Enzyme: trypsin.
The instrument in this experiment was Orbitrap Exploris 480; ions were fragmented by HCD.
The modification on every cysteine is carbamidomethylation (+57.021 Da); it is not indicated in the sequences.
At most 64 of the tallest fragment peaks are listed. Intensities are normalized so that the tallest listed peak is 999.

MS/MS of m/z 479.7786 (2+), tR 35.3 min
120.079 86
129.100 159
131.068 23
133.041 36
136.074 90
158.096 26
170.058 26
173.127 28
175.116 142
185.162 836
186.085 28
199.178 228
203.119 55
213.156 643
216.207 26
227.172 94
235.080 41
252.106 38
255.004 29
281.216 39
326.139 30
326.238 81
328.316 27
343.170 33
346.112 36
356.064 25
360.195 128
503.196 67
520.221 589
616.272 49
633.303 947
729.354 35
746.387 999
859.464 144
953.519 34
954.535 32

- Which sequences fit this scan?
  VLILCGQR
P(correct): 0.99

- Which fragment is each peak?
  133.041 immonium C(cam); 175.116 y1; 185.162 a2; 186.085 GQ internal; 199.178 LI-CO internal; 213.156 b2; 227.172 LI internal; 326.238 b3; 343.170 y3-NH3; 346.112 CGQ internal; 360.195 y3; 503.196 y4-NH3; 520.221 y4; 616.272 y5-NH3; 633.303 y5; 729.354 y6-NH3; 746.387 y6; 859.464 y7

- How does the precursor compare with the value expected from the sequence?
  The theoretical m/z is 479.7788, which gives an error of -0.3 ppm.

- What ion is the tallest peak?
  mz=746.387; ion=y6; description=the last 6 residues (ILCGQR), charge 1+

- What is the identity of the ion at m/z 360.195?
  The ion observed at m/z 360.195 is y3. It represents the last 3 residues (GQR), charge 1+.